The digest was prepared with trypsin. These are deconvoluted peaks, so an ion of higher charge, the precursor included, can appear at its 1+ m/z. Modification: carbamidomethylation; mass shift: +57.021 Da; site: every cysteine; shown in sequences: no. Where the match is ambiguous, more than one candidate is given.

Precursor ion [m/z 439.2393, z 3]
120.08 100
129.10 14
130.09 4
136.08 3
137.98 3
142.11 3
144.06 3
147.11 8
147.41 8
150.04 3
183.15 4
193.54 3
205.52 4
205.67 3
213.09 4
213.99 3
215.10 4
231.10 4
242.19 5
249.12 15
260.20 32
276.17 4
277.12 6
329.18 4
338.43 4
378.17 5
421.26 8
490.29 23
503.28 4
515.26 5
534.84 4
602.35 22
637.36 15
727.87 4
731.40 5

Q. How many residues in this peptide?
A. 10 residues long.

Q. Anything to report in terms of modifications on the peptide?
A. No reportable modification.

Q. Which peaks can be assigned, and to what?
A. [(147.11, "y1"), (260.20, "y2"), (490.29, "y4"), (637.36, "y5"), (276.17, "b2"), (129.10, "y1-H2O"), (130.09, "y1-NH3"), (242.19, "y2-H2O"), (515.26, "b4-NH3"), (213.09, "int(TE-H2O)"), (231.10, "int(TE)"), (249.12, "int(FT)"), (378.17, "int(FTE)"), (120.08, "imm F")]

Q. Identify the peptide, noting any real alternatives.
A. KFQQFFTELK
P(correct): 99%

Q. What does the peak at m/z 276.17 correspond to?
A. m/z 276.17: b2, the first 2 residues (KF), charge 1+.